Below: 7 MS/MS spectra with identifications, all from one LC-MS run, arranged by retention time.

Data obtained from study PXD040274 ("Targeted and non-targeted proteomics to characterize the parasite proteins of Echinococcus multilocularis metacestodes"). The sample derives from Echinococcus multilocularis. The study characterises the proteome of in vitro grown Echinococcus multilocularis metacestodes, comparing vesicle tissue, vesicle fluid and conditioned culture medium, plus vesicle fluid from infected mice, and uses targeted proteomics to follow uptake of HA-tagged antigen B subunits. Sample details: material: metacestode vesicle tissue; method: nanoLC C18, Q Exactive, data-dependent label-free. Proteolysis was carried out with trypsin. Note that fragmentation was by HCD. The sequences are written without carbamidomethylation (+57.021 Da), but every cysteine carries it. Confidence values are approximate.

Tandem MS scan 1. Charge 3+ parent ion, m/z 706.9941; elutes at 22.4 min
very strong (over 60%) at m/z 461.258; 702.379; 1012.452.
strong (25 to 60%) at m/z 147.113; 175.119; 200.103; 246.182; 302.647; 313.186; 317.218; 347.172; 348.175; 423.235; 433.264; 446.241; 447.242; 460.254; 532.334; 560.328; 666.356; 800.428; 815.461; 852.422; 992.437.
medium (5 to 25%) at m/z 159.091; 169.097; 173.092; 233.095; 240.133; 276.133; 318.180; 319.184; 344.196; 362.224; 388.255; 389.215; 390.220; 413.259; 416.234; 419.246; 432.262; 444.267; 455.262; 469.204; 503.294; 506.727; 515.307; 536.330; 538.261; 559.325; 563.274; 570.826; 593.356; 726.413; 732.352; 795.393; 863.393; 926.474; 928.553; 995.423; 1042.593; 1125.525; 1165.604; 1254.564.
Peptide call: KGESQTTMEICGEKDFTR with an M+2 precursor - confident
Formula: C86H141N25O33S2; Monoisotopic mass: 2115.9565 Da
Fragment annotation: 1012.452 (y8), 175.119 (y1), 852.422 (y7), 992.437 (b9), 423.235 (y3), 666.356 (y5), 538.261 (y4), 863.393 (b8), 1125.525 (y9), 995.423 (y8-NH3), 732.352 (b7), 506.727 (y8++), 795.393 (y6), 169.097 (b2-NH3), 563.274 (y9++)

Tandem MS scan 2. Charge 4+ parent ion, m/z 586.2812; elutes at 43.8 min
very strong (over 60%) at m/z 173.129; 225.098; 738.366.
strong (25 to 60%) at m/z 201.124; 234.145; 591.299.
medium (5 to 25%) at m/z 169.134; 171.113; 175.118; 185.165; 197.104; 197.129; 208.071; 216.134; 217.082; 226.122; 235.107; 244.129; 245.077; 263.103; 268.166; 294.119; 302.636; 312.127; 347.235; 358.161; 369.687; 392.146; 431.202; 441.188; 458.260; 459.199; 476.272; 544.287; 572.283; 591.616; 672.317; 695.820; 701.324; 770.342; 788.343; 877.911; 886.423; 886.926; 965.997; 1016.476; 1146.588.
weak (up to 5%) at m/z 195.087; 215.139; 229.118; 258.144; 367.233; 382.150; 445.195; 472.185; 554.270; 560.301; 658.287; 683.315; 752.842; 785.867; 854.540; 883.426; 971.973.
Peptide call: SHSFLESLDKMDNVFDELSK with an M+1 precursor - confident
Formula: C102H157N25O36S; Monoisotopic mass: 2340.0944 Da
Fragment annotation: 173.129 (int SL-CO), 738.366 (y6), 225.098 (b2), 591.299 (y5), 234.145 (y2), 201.124 (int SL), 572.283 (b5), 459.199 (b4), 476.272 (y4), 312.127 (b3), 392.146 (int FDE), 263.103 (int FD), 441.188 (b4-H2O), 245.077 (int DE), 701.324 (b6), 294.119 (b3-H2O), 244.129 (int DK), 770.342 (b7-H2O), 235.107 (int SF), 458.260 (y4-H2O), 216.134 (y2-H2O), 1016.476 (b9), 695.820 (b12++), 358.161 (int DEL), 217.082 (int ES), 369.687 (y6++), 544.287 (a5), 431.202 (a4), 197.104 (a2), 554.270 (b5-H2O), 445.195 (int ESLD), 229.118 (int LD), 752.842 (b13++), 683.315 (b6-H2O), 883.426 (b8-H2O)

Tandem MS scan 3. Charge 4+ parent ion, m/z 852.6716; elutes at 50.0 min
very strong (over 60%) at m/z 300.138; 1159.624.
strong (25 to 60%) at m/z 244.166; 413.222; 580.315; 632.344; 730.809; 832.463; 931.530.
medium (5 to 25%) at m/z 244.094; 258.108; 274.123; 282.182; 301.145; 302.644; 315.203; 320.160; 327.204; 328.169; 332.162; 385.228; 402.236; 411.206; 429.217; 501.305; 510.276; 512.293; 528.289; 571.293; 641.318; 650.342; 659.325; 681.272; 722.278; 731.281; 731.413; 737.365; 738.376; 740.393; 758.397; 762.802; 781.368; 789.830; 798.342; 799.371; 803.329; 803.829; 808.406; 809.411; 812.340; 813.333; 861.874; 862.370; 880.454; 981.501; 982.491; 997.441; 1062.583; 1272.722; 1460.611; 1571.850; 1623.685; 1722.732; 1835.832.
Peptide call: VNLMGEHTDYNEGYVLPMALPMVTVMVSAPK with an M+1 precursor - confident
Formula: C151H240N36O45S4; Monoisotopic mass: 3405.6481 Da
Fragment annotation: 300.138 (int PMA), 1159.624 (y11), 832.463 (y8), 244.166 (y2), 931.530 (y9), 413.222 (int LPMA), 632.344 (y6), 580.315 (y11++), 730.809 (b13++), 328.169 (int PMV), 812.340 (b14++), 402.236 (y4), 315.203 (y3), 1460.611 (b13), 501.305 (y5), 327.204 (b3), 731.413 (y7), 803.829 (b14-NH3++), 510.276 (int PMALP), 659.325 (int PMVTVM), 862.370 (b15++ M+1), 1623.685 (b14), 429.217 (int PMVT), 861.874 (b15++), 1722.732 (b15), 1835.832 (b16), 528.289 (int PMVTV), 332.162 (int MVT), 282.182 (int ALP), 320.160 (int GYV), 244.094 (int NE), 1571.850 (y15), 997.441 (b9), 641.318 (int PMALPM), 803.329 (b14-H2O++), 781.368 (b7)

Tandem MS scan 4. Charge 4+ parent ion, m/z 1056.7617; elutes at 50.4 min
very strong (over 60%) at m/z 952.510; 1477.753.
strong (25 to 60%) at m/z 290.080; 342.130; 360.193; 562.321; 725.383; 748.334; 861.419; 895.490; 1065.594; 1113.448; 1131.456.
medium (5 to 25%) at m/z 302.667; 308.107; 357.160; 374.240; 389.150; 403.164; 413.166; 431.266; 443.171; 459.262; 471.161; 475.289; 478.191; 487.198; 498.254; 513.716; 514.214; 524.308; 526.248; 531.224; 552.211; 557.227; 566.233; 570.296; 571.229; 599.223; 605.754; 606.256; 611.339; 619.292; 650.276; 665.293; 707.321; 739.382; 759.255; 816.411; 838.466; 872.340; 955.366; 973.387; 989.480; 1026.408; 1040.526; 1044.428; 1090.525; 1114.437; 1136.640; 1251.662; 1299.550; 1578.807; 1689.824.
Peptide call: CFYGACLTASPAILEPVYVCEIQTPEDALGGIYSTLNK with an M+3 precursor - probable; alternatively CFYGACLTASPAILEPVYVCEIQ[Deamidated]TPEDALGGIYSTLNK with an M+2 precursor - unlikely
The 1 Da shift has two readings: isotope or deamidation.
Formula: C188H290N44O60S3; Monoisotopic mass: 4220.0156 Da
Fragment annotation for the first candidate: 952.510 (y9), 1477.753 (y14), 725.383 (y6), 360.193 (int PVY), 748.334 (int PVYVCE), 342.130 (int PED), 562.321 (y5), 1131.456 (b10), 895.490 (y8), 1113.448 (b10-H2O), 1065.594 (y10), 290.080 (int CE), 308.107 (b2), 459.262 (int PVYV), 872.340 (b7), 1299.550 (b12), 524.308 (int PAILE), 413.166 (int PEDA), 1578.807 (y15), 1136.640 (y11), 475.289 (y4), 1044.428 (b9), 739.382 (y14++), 403.164 (int CEI), 374.240 (y3), 759.255 (b6), 599.223 (b5), 973.387 (b8), 619.292 (int PVYVC), 552.211 (int YVCE), 1026.408 (b9-H2O), 389.150 (int VCE), 838.466 (y7), 1251.662 (y12), 443.171 (a3), 526.248 (int PEDAL), 531.224 (int CEIQ), 1689.824 (y16-NH3)

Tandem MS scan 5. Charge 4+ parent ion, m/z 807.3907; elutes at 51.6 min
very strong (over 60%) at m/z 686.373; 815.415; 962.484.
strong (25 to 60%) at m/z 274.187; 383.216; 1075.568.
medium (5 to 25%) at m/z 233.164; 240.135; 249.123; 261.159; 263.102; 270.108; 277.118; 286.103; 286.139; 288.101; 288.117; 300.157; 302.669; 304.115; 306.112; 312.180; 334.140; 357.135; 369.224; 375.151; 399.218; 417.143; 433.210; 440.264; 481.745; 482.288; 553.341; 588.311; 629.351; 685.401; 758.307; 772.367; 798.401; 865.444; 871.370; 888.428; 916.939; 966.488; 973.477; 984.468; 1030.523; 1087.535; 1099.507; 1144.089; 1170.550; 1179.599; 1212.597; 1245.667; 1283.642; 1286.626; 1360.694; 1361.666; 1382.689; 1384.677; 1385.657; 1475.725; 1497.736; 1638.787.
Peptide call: MSSEAFDVALDILGHYDDGIIFEGFVAHR with an M+2 precursor - confident
Formula: C146H214N36O45S; Monoisotopic mass: 3223.5284 Da
Fragment annotation: 686.373 (y6), 962.484 (y8), 815.415 (y7), 1075.568 (y9), 383.216 (y3), 482.288 (y4), 334.140 (int AFD), 1245.667 (y11), 288.101 (b3-H2O), 286.103 (int SSE-H2O), 629.351 (y5), 1179.599 (y21++), 375.151 (int SSEA), 288.117 (int SEA), 263.102 (int FD), 312.180 (y2), 1360.694 (y12), 1087.535 (y19++), 277.118 (int FE), 1475.725 (y13), 286.139 (int DVA), 233.164 (int IF-CO), 249.123 (int FE-CO), 916.939 (y16++), 973.477 (y17++), 433.210 (int AFDV), 1144.089 (y20++), 888.428 (y15++), 481.745 (y8++), 304.115 (int SSE), 300.157 (int ALD), 306.112 (b3), 1638.787 (y14), 261.159 (int IF), 417.143 (b4-H2O), 270.108 (int SEA-H2O)

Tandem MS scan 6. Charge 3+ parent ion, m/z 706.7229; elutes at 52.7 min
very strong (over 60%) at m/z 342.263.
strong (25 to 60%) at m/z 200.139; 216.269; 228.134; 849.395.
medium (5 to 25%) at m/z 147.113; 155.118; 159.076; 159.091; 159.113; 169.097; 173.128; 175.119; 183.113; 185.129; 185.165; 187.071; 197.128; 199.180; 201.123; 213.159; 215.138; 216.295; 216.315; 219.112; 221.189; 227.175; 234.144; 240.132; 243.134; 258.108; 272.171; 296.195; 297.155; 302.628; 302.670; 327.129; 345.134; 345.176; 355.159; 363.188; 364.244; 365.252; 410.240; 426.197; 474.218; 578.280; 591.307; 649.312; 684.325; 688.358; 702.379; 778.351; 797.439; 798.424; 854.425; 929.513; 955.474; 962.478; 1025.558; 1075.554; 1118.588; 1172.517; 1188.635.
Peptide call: NLSLMGSLLLLIAEASQESK with an M+1 precursor - confident
Formula: C92H161N23O31S; Monoisotopic mass: 2116.1450 Da
Fragment annotation: 200.139 (a2), 849.395 (y8), 228.134 (b2), 962.478 (y9), 778.351 (y7), 649.312 (y6), 578.280 (y5), 234.144 (y2), 297.155 (b3-H2O), 147.113 (y1), 1075.554 (y10), 929.513 (b9), 345.176 (y3-H2O), 798.424 (b8-H2O), 474.218 (y4-NH3), 1188.635 (y11), 410.240 (b4-H2O), 363.188 (y3), 1025.558 (b10-NH3)

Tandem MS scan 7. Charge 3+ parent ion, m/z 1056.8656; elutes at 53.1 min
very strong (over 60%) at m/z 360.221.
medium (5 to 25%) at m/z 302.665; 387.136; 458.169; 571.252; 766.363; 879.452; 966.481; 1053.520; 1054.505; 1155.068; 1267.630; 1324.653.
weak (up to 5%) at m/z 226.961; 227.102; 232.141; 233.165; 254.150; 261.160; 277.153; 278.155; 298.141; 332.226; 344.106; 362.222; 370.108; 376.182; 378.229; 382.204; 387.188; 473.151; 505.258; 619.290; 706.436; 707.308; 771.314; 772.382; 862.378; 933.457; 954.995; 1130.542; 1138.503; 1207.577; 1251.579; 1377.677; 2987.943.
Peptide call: IFGNEYLADDIYLTTIGTLSSLFNCLGR with an M+2 precursor - probable
Formula: C143H220N34O45S; Monoisotopic mass: 3165.5693 Da
Fragment annotation: 1053.520 (y9), 1324.653 (y12), 766.363 (y6), 966.481 (y8), 879.452 (y7), 1267.630 (y11), 232.141 (y2), 1138.503 (b10), 1251.579 (b11), 619.290 (y5), 233.165 (a2), 707.308 (b6-NH3), 261.160 (b2), 505.258 (y4)